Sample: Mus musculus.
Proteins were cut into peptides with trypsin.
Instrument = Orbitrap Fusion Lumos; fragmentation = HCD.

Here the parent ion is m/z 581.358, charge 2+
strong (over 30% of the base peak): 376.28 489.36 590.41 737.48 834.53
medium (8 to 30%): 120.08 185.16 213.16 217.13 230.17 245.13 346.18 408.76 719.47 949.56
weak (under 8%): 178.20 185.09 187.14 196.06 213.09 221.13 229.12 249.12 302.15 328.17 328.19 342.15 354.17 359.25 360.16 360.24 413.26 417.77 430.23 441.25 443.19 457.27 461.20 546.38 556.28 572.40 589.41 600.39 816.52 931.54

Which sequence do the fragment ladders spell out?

With m/z 581.358 and charge 2+, the precursor has a neutral mass of 1160.701 Da.

y ions: C-terminus first, starting mass water plus a proton (19.018):
y1 376.28: +357.26 = K(+229.16)
y2 489.36: +113.08 = L/I
y3 590.41: +101.05 = T
y4 737.48: +147.07 = F
y5 834.53: +97.05 = P
Subtracting the last y ion from MH+: 327.18 = a gap (residues unknown)

That gives {327.18}PFTLK(tmt); these steps do not settle the rest. Read L as L or I.

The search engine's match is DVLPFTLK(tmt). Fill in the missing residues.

DVL accounts for the 327.18 gap (calc. 327.179).
Peptide mass: 1160.701 Da (calculated).

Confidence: firm, 99%
Peak identities:
376.28	y1
489.36	y2
590.41	y3
737.48	y4
834.53	y5
417.77	y5++
328.19	b3
359.25	y1-NH3
572.40	y3-H2O
719.47	y4-H2O
360.24	y4-H2O++
816.52	y5-H2O
408.76	y5-H2O++
185.16	VL-CO internal
213.16	VL internal
217.13	PF-CO internal
221.13	FT-CO internal
245.13	PF internal
249.12	FT internal
328.17	PFT-H2O internal
346.18	PFT internal
120.08	immonium F
230.17	whole tag